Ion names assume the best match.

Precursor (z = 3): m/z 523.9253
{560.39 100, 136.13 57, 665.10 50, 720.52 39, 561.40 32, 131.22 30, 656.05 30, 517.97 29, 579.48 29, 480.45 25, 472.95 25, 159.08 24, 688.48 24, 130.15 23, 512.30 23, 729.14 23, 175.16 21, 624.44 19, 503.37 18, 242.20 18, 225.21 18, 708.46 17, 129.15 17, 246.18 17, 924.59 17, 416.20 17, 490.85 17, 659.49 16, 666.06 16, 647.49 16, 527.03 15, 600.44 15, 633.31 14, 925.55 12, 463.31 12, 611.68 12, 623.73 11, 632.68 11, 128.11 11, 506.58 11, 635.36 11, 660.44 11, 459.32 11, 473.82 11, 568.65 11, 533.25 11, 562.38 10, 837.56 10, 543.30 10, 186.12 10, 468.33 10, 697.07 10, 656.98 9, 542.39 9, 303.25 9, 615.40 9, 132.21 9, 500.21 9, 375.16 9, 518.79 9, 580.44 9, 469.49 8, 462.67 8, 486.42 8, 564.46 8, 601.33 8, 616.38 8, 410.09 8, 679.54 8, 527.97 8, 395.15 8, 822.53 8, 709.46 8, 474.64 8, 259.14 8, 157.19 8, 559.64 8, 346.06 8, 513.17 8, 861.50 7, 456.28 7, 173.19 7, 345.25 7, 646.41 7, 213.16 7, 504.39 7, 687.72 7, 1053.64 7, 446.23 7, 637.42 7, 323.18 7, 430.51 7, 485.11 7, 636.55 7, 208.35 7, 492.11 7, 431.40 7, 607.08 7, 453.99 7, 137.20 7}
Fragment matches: immonium Y at 136.13 | y10(2+) at 665.10 | y4 at 579.48 | y11(2+) at 729.14 | y1 at 175.16 | b2 at 242.20 | b2-NH3 at 225.21 | y5 at 708.46 | y7 at 924.59 | y3 at 416.20 | y8(2+) at 527.03 | y9(2+) at 600.44 | y7 M+1 at 925.55 | y6 at 837.56 | y2 at 303.25 | b4-H2O at 500.21 | y4 M+1 at 580.44 | y5 M+1 at 709.46 | y1-H2O at 157.19 | b5 at 646.41
Candidate: LQEM[+15.9949]QSEEYLKR
Match probability: 99%
PTMs: oxidation on M4; Molecular formula: C66H108N18O24S; Calculated monoisotopic mass: 1568.7505 Da; Explained intensity: 26%; Bonds covered: 11 of 11; Neutral mass: 1568.754 Da; Order not fixed by the main ion series: none

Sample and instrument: Proteins were cut into peptides with trypsin. The spectra come from Orbitrap Fusion, and fragmentation was by HCD. Fragment tolerance: 0.5 m/z.